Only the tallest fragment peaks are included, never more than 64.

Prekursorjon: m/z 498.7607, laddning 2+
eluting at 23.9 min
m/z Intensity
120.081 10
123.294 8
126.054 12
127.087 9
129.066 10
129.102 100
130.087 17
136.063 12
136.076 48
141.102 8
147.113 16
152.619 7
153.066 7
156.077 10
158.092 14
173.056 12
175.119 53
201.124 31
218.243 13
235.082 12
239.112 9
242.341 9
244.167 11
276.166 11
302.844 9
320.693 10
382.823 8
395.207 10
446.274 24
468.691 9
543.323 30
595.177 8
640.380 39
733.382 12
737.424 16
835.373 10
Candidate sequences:
  DGSPPPVATR	99%
Calculated monoisotopic mass: 995.5036 Da
Matched intensity: 33%
Fragment assignments: 158.092 [y1-NH3], 173.056 [b2], 175.119 [y1], 276.166 [y2], 320.693 [y6++], 446.274 [y4], 543.323 [y5], 640.380 [y6], 737.424 [y7]

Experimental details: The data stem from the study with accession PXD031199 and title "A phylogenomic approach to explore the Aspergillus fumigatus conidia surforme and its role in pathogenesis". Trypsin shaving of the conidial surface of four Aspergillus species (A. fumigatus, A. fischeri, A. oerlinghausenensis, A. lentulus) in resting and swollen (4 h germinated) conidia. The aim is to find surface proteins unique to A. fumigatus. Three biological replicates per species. Recorded for this sample: material: conidial surface peptides (trypsin shaving); medium: potato dextrose agar. The enzyme used for digestion was trypsin. Data acquired on Q Exactive HF.